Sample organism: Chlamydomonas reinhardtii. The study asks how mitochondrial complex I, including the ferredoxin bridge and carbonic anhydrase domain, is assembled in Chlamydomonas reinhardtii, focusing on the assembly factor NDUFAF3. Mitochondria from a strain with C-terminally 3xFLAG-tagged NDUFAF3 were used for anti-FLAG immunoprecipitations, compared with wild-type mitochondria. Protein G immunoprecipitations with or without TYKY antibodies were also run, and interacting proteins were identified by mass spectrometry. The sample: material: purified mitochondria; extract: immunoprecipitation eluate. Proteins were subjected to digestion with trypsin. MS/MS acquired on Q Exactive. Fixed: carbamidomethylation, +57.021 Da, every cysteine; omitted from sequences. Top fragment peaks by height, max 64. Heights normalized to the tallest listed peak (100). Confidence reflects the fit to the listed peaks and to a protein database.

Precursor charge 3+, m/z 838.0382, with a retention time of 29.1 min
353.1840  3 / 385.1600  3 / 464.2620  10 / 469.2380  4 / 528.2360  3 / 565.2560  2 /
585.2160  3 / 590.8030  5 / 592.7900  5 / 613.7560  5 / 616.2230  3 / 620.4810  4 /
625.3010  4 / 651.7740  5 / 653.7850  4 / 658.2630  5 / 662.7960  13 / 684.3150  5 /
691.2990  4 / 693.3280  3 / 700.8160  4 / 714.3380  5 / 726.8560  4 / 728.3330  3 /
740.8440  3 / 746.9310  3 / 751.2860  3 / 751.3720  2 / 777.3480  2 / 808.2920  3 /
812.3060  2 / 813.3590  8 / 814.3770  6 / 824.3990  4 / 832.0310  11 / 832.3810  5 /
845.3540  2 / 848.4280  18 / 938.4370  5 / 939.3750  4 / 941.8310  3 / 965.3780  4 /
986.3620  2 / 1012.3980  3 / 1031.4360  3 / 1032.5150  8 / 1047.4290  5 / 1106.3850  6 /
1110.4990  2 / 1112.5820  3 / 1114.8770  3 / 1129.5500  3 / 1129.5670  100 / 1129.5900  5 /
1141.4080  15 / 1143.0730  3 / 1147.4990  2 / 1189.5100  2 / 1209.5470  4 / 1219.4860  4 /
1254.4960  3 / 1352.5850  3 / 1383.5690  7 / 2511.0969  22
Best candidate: SSGSGSSSNSTSDIEPPSPATDFAAR
P(correct): 90%
Modified residues: none | Formula: C101H158N30O45 | Calculated mass: 2511.0997 Da | Precursor error: -2.8 ppm | Bonds covered: 10 of 25 | From protein: Uncharacterized protein (CHLRE_10g455250v5, A0A2K3DBG6) | Species: Chlamydomonas reinhardtii | Specificity: one end was not made by the enzyme | Order not fixed by the main ion series: S1-S8, S10-T11, S12-D13, P17-S18, A20-D22, F23-R26
Assigned peaks: 464.2620 y4, 751.3720 y7, 848.4280 y8, 1032.5150 y10, 1129.5670 y11, 938.4370 y18++, 751.2860 b9, 939.3750 b11, 1141.4080 b13, 1254.4960 b14, 1383.5690 b15, 832.0310 prec-H2O+++, 832.3810 prec-NH3+++, 353.1840 PSPA internal